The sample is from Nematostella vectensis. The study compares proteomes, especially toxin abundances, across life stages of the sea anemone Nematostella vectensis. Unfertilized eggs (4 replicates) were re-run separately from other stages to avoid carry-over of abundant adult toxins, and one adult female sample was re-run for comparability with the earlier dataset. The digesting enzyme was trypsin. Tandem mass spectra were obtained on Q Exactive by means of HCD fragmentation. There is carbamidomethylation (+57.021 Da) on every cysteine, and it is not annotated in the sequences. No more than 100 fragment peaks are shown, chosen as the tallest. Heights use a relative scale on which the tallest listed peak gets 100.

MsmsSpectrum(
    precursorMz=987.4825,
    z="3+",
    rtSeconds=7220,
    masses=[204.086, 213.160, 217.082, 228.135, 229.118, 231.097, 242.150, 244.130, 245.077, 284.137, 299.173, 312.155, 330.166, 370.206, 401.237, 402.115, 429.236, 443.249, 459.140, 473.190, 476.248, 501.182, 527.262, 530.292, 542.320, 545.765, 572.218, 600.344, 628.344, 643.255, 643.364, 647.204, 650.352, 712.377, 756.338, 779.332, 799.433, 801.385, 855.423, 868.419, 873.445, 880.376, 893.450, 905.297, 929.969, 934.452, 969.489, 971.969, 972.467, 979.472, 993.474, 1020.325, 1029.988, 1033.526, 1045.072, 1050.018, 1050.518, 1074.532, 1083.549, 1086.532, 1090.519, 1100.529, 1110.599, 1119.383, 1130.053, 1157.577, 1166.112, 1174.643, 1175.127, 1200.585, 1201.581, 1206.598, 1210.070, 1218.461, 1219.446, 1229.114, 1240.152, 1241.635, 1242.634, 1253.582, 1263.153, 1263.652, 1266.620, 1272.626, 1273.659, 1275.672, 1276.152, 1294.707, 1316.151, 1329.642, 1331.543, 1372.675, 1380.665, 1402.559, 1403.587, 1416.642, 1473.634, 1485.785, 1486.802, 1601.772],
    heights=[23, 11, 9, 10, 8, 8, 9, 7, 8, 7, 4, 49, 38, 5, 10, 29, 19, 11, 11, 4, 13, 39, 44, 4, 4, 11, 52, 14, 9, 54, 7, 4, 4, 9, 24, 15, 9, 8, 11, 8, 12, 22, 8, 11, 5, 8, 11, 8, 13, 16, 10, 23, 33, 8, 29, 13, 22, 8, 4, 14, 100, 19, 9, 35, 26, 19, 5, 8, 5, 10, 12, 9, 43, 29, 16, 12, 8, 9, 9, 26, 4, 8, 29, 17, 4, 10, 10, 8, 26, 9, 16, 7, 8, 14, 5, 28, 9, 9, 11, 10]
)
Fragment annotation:
  476.248 y4
  779.332 y7 +GMD
  880.376 y8 +T
  993.474 y9 +L
  1090.519 y10 +P
  545.765 y10++
  1253.582 y11 +Y
  1416.642 y12 +Y
  1601.772 y14 +GK
  801.385 y14++
  893.450 y16++ +LA
  979.472 y18++ +GD
  1029.988 y19++ +T
  1086.532 y20++ +L
  1130.053 y21++ +S
  1210.070 y22++ +C
  1266.620 y23++ +L
  1316.151 y24++ +V
  1380.665 y25++ +E
  330.166 b3 +VTE
  429.236 b4 +V
  542.320 b5 +L
  312.155 b3-H2O
  401.237 a4
  242.150 int(LAG)
  443.249 int(TEVL)
Candidate peptides:
  VTEVLCSLTGDLAGKYYPLTGMDEATR (99%)
Modified residues: only the fixed ones
Molecular formula: C128H206N32O44S2
Error: -1.7 ppm
Share of listed intensity explained: 38%
Bond coverage: 17 of 26
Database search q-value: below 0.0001
Precursor neutral mass: 2959.426 Da